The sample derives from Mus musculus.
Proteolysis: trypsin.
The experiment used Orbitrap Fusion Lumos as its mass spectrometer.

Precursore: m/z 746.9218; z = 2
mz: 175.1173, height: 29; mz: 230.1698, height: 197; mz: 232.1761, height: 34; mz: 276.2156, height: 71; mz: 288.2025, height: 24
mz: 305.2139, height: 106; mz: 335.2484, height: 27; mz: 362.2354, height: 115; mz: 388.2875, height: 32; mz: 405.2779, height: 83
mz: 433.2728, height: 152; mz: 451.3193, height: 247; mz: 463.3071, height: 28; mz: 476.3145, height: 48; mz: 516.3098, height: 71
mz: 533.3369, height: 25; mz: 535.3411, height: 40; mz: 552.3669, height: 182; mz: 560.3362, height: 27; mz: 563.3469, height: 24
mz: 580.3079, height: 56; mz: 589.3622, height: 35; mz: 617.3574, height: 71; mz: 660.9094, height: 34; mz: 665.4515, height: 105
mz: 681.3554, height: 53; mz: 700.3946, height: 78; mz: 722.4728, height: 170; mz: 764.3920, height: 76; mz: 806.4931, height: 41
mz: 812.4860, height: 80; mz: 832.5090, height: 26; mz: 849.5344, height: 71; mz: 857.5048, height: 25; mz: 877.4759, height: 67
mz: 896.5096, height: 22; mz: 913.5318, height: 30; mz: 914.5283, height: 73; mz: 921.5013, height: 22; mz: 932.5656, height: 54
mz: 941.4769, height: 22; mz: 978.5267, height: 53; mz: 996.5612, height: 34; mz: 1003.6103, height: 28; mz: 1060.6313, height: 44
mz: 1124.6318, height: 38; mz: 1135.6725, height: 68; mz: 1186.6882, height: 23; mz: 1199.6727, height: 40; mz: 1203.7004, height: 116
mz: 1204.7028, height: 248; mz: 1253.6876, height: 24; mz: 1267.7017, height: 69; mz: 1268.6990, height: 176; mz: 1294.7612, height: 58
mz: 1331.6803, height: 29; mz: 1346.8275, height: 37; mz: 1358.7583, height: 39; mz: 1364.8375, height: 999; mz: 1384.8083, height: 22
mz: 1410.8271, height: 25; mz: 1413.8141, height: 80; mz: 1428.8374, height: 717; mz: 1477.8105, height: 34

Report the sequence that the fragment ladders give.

Precursor neutral mass is 1491.829 Da (m/z 746.9218, charge state 2+).

y ladder as read from the C-terminus, with water plus a proton (19.018) as the base:
y1 451.3193: +432.3015 = K(+304.21)
y2 552.3669: +101.0476 = T
y3 665.4515: +113.0846 = L/I
y4 812.4860: +147.0345 = M(+15.99)
y5 913.5318: +101.0458 = T
MH+ - last y ion: 579.30 = possibly M(+15.99) + Q, after taking off the terminal +304.21

b ladder from the N-terminus, baseline proton = 1.007:
b1 362.2354: +361.2281 = G with the terminal +304.21
b2 433.2728: +71.0374 = A
b3 580.3079: +147.0351 = M(+15.99)
b4 681.3554: +101.0475 = T
b6 941.4769: +260.1215 = possibly L/I + M(+15.99), or P + Y
Whole peptide (MH+, less water) minus the last b ion: 533.35 = possibly K(+304.21) + T

Result: [TMTpro]-GAM[Oxidation]TM[Oxidation]LTK[TMTpro], 1491.829 Da (calculated). Note that the steps do not separate L from I.

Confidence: high
Annotated peaks:
- 451.3193: y1
- 552.3669: y2
- 433.2728: b2
- 362.2354: b1
- 305.2139: cleaved tag
- 665.4515: y3
- 405.2779: a2
- 812.4860: y4
- 764.3920: b5-64
- 617.3574: b4-64
- 849.5344: y5-64
- 516.3098: b3-64
- 877.4759: b6-64
- 580.3079: b3
- 681.3554: b4
- 978.5267: b7-64
- 535.3411: y2-17
- 913.5318: y5
- 941.4769: b6
- 896.5096: y5-17